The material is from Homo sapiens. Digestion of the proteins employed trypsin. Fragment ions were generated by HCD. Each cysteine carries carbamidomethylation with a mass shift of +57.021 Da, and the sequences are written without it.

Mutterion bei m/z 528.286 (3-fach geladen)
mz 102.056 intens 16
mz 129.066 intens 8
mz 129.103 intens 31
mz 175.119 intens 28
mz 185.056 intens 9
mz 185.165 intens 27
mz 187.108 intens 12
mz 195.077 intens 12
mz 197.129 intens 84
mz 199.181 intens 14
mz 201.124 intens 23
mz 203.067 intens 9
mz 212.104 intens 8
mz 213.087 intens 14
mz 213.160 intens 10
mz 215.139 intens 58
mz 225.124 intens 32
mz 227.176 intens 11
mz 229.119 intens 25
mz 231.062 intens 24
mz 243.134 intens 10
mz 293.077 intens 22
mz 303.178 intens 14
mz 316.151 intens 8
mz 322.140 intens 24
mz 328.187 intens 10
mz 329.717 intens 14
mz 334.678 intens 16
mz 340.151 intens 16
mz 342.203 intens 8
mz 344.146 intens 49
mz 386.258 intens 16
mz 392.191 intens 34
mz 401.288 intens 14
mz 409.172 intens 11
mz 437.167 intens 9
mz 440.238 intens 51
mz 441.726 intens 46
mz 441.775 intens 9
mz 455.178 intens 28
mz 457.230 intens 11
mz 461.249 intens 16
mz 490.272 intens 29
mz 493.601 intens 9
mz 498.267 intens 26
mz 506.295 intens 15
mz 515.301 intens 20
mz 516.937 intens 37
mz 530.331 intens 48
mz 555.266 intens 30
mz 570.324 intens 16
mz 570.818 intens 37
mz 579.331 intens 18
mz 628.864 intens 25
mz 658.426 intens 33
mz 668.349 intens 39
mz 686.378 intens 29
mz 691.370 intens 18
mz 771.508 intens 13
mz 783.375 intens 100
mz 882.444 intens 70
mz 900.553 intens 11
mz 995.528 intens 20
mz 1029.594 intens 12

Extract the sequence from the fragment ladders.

From precursor m/z 528.286 and charge 3+, the neutral mass comes to 1581.836 Da.

Beginning at water plus a proton (19.018), read the y ions from the C-terminus:
y1 175.119: +156.101 = R
y3 401.288: +226.169 = tentatively L/I + L/I
y4 530.331: +129.043 = E
y5 658.426: +128.095 = K
y6 771.508: +113.082 = L/I
y7 900.553: +129.045 = E
y8 1029.594: +129.041 = E
Remainder from the last y ion to MH+: 553.25 = an unassigned stretch

What the steps support is [553.25 Da]EELKE[226.169 Da]R; they leave the rest open. Read L as L or I.

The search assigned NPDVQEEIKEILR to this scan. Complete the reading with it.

Gap 553.25 -> NPDVQ (553.250)
Gap 226.169 -> IL (226.168)
The peptide's calculated mass is 1581.836 Da.

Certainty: near certain
Peak assignments: 175.119 = y1, 401.288 = y3, 530.331 = y4, 658.426 = y5, 329.717 = y5++, 771.508 = y6, 386.258 = y6++, 900.553 = y7, 1029.594 = y8, 515.301 = y8++, 579.331 = y9++, 628.864 = y10++, 686.378 = y11++, 490.272 = y12+++, 212.104 = b2, 441.775 = y7-H2O++, 506.295 = y8-H2O++, 570.324 = y9-H2O++, 570.818 = y9-NH3++, 195.077 = b2-NH3, 409.172 = b4-NH3, 102.056 = imm(E)
Likely also present: ELDDLLVDLDHQR/3 at m/z 527.60, with 243.134 = b2, 303.178 = y2, 440.238 = y3, 555.266 = y4, 668.349 = y5, 783.375 = y6, 882.444 = y7, 995.528 = y8